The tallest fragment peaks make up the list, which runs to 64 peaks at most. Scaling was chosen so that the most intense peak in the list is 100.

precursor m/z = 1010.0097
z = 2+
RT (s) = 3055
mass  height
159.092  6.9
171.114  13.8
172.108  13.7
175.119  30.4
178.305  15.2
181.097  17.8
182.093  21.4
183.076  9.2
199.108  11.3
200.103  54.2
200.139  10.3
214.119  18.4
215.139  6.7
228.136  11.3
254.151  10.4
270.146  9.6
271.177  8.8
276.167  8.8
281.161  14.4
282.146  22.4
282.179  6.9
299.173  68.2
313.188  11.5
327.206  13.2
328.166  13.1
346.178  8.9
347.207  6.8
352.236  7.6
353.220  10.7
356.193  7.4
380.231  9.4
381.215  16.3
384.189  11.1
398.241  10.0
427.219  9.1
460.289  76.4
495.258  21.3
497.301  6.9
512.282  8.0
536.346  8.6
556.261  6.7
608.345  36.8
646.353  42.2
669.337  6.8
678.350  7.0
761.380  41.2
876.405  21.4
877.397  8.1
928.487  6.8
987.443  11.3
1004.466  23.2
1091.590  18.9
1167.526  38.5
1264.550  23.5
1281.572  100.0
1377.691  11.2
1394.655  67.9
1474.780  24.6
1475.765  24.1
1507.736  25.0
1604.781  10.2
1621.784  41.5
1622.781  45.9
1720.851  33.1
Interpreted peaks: internal AV 171.11, a2 172.11, y1 175.12, b2-H2O 182.09, b2-NH3 183.08, b2 200.10, internal NL-CO 200.14, internal VN 214.12, internal NL 228.14, a3 271.18, y2 276.17, b3-H2O 281.16, b3-NH3 282.15, b3 299.17, internal VVN 313.19, internal VNL 327.21, y3 347.21, b4-H2O 380.23, b4-NH3 381.22, b4 398.24, y4 460.29, b5-NH3 495.26, b5 512.28, b6-NH3 608.35, y6 646.35, y7 761.38, y8 876.41, y9-NH3 987.44, y9 1004.47, y10 1167.53, y11-NH3 1264.55, y11 1281.57, y12 1394.66, y13 1507.74, y14 1621.78, y14 isotope 1622.78, y15 1720.85
Possible sequences:
1. QAVVNLINYQDDADLATR	very strong
Molecular formula: C86H139N25O31
Monoisotopic mass: 2018.0069 Da
Matched intensity: 78%
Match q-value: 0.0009
Residues the ladder does not order: Q1-A2, A13-D14

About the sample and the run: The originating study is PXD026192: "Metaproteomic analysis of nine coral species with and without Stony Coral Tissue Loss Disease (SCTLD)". Experimental condition: organism: Pseudodiploria strigosa; material: coral nubbin (tissue with skeleton). Peptides were generated by digestion with trypsin. The instrument used was Orbitrap Fusion Lumos.